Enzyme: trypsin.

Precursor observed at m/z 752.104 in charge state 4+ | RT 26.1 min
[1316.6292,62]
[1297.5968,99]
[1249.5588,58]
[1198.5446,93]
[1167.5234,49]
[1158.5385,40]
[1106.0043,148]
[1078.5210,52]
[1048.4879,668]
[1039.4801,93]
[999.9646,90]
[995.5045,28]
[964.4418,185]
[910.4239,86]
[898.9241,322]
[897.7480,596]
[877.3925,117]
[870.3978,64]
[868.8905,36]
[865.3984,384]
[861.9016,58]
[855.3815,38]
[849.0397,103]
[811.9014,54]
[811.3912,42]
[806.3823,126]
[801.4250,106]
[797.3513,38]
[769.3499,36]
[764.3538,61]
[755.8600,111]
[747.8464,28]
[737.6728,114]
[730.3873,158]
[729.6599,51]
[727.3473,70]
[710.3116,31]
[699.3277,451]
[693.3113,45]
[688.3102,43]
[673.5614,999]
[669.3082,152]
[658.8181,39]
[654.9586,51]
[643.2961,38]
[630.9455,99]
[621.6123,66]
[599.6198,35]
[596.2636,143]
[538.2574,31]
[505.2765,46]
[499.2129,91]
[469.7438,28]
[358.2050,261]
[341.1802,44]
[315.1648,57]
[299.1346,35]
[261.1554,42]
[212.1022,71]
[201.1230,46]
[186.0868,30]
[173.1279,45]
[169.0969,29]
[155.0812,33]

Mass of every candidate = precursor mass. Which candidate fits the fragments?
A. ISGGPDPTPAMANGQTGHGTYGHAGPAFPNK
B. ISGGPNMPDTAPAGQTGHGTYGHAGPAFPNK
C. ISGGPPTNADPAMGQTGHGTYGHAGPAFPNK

Answer: C
Tally of matched b and y ions: 19 for A, 19 for B and 29 for C.

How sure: 99%
Fragment ions: 155.0812: internal GP, 169.0969: internal PA, 173.1279: a2, 186.0868: internal NA, 201.1230: b2, 212.1022: internal PN, 261.1554: y2, 299.1346: internal SGGP, 315.1648: b4, 341.1802: y3-17, 358.2050: y3, 469.7438: y9(2+), 499.2129: internal PTNAD, 505.2765: y4, 596.2636: internal PPTNAD, 599.6198: y18(3+), 643.2961: y19(3+), 658.8181: y13(2+), 699.3277: y21(3+), 727.3473: y14(2+), 730.3873: y7, 737.6728: y22(3+), 747.8464: p-17(4+), 755.8600: y15(2+), 801.4250: y8, 806.3823: y16(2+), 861.9016: y17-17(2+), 865.3984: y26(3+), 897.7480: y27(3+), 898.9241: y18(2+), 910.4239: b10, 964.4418: y19(2+), 995.5045: y10, 999.9646: y20(2+), 1039.4801: y21-18(2+), 1048.4879: y21(2+), 1078.5210: b12, 1106.0043: y22(2+), 1198.5446: y24(2+), 1249.5588: b14-17, 1297.5968: y26(2+), 1316.6292: y13